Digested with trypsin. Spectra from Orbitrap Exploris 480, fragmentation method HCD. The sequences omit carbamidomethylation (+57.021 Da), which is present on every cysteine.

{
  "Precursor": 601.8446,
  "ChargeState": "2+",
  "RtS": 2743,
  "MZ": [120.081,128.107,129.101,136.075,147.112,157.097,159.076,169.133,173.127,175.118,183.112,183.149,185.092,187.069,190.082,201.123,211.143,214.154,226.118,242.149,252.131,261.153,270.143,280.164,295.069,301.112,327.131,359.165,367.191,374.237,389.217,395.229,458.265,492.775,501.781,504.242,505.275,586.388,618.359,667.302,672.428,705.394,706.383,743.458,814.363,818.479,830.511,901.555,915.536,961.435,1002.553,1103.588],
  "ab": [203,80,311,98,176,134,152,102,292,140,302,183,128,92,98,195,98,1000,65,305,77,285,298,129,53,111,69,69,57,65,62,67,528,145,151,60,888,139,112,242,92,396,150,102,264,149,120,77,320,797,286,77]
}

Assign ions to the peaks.
147.112 -> y1 | 261.153 -> y2 | 505.275 -> y4 | 618.359 -> y5 | 705.394 -> y6 | 818.479 -> y7 | 915.536 -> y8 | 458.265 -> y8^2 | 1002.553 -> y9 | 501.781 -> y9^2 | 1103.588 -> y10 | 201.123 -> b2 | 129.101 -> y1-H2O | 492.775 -> y9-H2O^2 | 183.112 -> b2-H2O | 270.143 -> b3-H2O | 367.191 -> b4-H2O | 173.127 -> a2 | 157.097 -> int. SP-CO | 183.149 -> int. PL-CO | 185.092 -> int. SP | 211.143 -> int. PL | 120.081 -> Imm-F

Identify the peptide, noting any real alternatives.
VTSPLSIPFNK, confident

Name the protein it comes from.
BTB domain-containing protein (CELE_F15B10.3, O44167), residues 72 to 82.